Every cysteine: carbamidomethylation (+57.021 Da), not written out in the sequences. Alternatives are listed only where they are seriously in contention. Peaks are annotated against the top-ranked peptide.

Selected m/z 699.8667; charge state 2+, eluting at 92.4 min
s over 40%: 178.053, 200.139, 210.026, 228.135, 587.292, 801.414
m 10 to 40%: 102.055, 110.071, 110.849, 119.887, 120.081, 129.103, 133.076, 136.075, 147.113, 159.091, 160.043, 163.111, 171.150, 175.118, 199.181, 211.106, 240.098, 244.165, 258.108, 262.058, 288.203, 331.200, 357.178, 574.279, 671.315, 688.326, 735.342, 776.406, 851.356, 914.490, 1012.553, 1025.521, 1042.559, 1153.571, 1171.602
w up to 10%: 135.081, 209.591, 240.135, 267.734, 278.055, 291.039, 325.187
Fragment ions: imm. E = 102.06, y(1)-H2O = 129.10, y(1) = 147.11, a(2) = 200.14, b(2)-NH3 = 211.11, b(2) = 228.14, int EQ-H2O = 240.10, y(2) = 244.17, int EQ = 258.11, y(3) = 331.20, b(3) = 357.18, y(6) = 574.28, y(7) = 688.33, y(8) = 801.41, y(9) = 914.49, y(10)-NH3 = 1025.52, y(10) = 1042.56, y(11)-H2O = 1153.57, y(11) = 1171.60
Hits:
* NLEQILNGGESPK (prob. 0.99)
PTMs: none; Chemical formula: C59H99N17O22; Calculated mass: 1397.7151 Da; Error: +2.7 ppm; Matched intensity: 48%; Cleavages seen: 9 of 12; From protein: Striatin-3 (STRN3, Q13033); Protein positions: 219-231; Precursor neutral mass: 1397.719 Da

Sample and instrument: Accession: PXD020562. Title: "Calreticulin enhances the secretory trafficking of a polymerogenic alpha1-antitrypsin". Sample: Homo sapiens. The digesting enzyme was trypsin. Fragmentation by HCD.